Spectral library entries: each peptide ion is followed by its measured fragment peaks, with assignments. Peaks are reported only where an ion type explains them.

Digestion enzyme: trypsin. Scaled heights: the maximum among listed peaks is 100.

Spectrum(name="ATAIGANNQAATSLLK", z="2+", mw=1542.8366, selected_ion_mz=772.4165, m_z=np.array([1187.628, 226.119, 1130.605, 703.433, 945.544, 1059.612, 561.359, 831.503, 632.402, 244.134, 1300.732, 650.853, 460.312, 260.189, 155.082, 147.114, 130.087]), y=np.array([100, 25, 22, 20, 19, 17, 14, 10, 10, 8, 7, 6, 5, 5, 3, 3, 2]), assignment=["y12", "b3-H2O", "y11", "y7", "y9", "y10", "y5", "y8", "y6", "b3", "y13", "y13++", "y4", "y2", "b2-H2O", "y1", "y1-NH3"])
Reliability: 99%

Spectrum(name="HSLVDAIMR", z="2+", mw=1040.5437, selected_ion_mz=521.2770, m_z=np.array([904.482, 817.469, 490.287, 704.390, 225.097, 512.263, 175.118, 605.313, 718.386, 289.140, 207.087, 158.090]), y=np.array([100, 57, 36, 26, 23, 21, 19, 18, 7, 7, 4, 3]), assignment=["y8", "y7", "y4", "y6", "b2", "prec-H2O++", "y1", "y5", "b7-H2O", "y2-NH3", "b2-H2O", "y1-NH3"])
Reliability: 99%